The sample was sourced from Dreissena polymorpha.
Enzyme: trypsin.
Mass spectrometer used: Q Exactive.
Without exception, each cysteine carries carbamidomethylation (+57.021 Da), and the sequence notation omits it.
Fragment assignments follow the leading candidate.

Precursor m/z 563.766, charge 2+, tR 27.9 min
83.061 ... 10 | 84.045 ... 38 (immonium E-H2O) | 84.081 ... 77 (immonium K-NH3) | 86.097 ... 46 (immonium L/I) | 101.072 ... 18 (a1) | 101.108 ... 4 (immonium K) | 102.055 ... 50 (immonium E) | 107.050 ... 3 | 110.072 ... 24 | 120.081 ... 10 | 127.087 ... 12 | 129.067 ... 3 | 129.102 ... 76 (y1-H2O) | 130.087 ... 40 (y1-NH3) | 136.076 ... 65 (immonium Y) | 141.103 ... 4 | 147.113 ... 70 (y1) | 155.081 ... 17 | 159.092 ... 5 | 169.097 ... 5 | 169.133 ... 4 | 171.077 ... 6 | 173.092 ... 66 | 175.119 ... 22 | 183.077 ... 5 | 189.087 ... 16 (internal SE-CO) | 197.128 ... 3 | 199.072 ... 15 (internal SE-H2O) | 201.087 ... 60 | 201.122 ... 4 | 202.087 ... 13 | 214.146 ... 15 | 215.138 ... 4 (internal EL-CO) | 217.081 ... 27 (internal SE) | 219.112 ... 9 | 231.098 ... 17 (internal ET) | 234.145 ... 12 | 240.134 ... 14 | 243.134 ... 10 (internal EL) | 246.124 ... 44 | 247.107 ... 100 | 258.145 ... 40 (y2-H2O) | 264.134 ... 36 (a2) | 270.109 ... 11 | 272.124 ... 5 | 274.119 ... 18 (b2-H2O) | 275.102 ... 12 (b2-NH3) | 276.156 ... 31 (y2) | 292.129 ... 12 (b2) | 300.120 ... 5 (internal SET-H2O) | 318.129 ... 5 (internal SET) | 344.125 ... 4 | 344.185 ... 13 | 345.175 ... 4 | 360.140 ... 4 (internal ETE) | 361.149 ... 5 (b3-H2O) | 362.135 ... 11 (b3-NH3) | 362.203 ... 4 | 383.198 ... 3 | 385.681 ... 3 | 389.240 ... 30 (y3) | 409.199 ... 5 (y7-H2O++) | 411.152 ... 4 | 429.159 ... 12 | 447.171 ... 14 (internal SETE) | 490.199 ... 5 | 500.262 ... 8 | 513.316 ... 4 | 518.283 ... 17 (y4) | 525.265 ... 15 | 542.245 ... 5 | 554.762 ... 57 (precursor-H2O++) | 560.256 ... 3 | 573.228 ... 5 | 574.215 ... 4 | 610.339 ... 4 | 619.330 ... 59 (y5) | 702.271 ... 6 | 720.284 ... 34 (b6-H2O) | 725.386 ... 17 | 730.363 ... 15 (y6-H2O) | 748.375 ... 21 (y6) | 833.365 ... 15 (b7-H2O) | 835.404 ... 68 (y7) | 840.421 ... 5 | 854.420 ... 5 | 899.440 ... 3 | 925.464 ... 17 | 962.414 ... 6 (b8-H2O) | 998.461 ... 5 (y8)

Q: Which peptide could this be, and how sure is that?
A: QYSETELEK
Confidence in the match: high

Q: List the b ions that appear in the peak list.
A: b2.

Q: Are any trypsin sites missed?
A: None were missed.